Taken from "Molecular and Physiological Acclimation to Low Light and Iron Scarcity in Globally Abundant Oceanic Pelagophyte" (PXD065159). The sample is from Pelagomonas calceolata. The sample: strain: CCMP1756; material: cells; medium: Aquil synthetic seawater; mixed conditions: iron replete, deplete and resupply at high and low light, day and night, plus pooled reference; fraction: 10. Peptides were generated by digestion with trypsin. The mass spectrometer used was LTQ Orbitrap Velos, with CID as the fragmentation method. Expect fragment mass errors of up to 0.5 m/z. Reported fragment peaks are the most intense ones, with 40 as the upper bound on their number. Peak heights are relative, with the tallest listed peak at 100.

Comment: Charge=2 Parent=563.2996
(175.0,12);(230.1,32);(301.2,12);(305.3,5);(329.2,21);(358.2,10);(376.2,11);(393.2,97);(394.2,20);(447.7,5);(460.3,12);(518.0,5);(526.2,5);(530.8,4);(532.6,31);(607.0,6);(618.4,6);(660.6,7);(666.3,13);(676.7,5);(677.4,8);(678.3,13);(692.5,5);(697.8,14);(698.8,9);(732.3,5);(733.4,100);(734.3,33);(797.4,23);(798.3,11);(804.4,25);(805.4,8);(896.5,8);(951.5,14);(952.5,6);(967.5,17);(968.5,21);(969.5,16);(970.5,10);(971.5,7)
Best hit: (+229.16)-VMGTDAFR (99%)
Molecular formula: C46[13C]4H81N12[15N]O14S; Precursor mass error: -0.4 ppm; Bond coverage: 6 of 7; Species: Pelagomonas calceolata; Measured neutral mass: 1124.585 Da; Order not shown by the fragments: G3-T4
Marked peaks: 175.0: y(1)+ | 301.2: a(1)+ | 329.2: b(1)+ | 376.2: y(3)-NH3+ | 393.2: y(3)+ | 394.2: y(3)+ M+1 | 460.3: b(2)+ | 618.4: b(4)+ | 666.3: y(6)+ | 733.4: b(5)+ | 734.3: b(5)+ M+1 | 797.4: y(7)+ | 798.3: y(7)+ M+1 | 804.4: b(6)+ | 805.4: b(6)+ M+1 | 951.5: b(7)+ | 952.5: b(7)+ M+1